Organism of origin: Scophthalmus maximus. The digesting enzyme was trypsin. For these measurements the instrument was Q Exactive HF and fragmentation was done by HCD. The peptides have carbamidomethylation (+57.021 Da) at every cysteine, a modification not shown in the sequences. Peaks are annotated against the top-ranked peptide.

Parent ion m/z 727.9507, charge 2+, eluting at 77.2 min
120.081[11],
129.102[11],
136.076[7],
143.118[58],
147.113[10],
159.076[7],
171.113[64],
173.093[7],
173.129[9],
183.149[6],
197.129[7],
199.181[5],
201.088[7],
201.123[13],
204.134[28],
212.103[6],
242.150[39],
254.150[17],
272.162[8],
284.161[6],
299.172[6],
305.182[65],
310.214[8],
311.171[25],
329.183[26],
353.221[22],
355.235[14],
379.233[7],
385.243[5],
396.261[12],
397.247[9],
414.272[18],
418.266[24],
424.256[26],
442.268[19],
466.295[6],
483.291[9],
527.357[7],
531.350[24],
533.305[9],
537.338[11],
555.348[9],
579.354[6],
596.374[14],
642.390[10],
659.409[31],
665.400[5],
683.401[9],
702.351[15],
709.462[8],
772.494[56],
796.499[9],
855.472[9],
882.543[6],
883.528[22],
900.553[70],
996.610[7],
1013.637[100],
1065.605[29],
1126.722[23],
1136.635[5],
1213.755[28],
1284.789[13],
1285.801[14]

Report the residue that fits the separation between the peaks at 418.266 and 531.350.
A residue mass of 113.084, that of leucine or isoleucine (L/I), matches the observed gap of 113.084.

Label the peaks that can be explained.
147.11 [y1], 204.13 [y2], 305.18 [y3], 418.27 [y4], 531.35 [y5], 659.41 [y6], 772.49 [y7], 900.55 [y8], 1013.64 [y9], 1126.72 [y10], 1213.76 [y11], 1284.79 [y12], 171.11 [b2], 242.15 [b3], 329.18 [b4], 442.27 [b5], 555.35 [b6], 796.50 [b8], 129.10 [y1-H2O], 882.54 [y8-H2O], 883.53 [y8-NH3], 996.61 [y9-NH3], 311.17 [b4-H2O], 424.26 [b5-H2O], 537.34 [b6-H2O], 665.40 [b7-H2O], 143.12 [a2], 414.27 [a5], 527.36 [a6], 159.08 [AS internal], 173.13 [SL-CO internal], 201.12 [SL internal], 254.15 [LAS-H2O internal], 272.16 [LAS internal], 355.24 [LLQ internal], 385.24 [LASL internal], 483.29 [LQLQ internal], 1285.80 [y12 isotope]

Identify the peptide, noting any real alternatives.
GLASLLQLQLITGK
Confidence: 0.99
Competing matches: none in contention

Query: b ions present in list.
b2, b3, b4, b5, b6 and b8.